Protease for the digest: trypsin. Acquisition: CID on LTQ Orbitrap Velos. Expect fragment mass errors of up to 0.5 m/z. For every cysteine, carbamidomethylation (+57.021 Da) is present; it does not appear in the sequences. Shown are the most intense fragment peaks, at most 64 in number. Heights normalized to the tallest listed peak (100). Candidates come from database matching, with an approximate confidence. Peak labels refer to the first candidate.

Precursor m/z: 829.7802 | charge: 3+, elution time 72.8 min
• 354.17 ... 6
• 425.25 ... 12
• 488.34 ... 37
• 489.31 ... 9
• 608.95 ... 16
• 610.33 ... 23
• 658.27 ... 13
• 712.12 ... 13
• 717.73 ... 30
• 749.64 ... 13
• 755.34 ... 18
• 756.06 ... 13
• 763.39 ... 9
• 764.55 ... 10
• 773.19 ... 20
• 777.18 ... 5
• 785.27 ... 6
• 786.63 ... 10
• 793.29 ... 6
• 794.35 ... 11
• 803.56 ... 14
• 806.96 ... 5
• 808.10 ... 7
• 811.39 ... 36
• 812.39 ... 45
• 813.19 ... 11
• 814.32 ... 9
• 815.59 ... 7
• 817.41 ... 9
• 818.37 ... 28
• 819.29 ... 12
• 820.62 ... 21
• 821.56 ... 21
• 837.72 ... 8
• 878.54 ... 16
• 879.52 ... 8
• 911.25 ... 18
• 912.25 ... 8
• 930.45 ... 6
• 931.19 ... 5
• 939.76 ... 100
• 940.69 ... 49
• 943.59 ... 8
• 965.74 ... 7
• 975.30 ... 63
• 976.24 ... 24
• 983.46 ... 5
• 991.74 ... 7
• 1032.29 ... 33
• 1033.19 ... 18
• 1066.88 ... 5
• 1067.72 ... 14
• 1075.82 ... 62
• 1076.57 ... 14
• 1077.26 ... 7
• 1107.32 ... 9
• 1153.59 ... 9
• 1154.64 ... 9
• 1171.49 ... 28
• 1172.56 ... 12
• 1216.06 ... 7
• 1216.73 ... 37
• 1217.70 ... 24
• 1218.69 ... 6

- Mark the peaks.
  - b_4, 425.25
- b_6, 610.33
- y_19^3, 717.73
- y_20^3, 755.34
- y_13^2, 773.19
- y_14^2, 837.72
- y_15^2, 911.25
- y_16^2, 939.76
- b_9, 943.59
- y_17^2, 975.30
- y_18^2, 1032.29
- y_19^2, 1075.82
- b_20^2, 1107.32
- b_21^2, 1171.49

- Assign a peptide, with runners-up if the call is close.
  [Gln->pyro-Glu]-QIISNAGFEGSIYIHQIKTEKK 0.99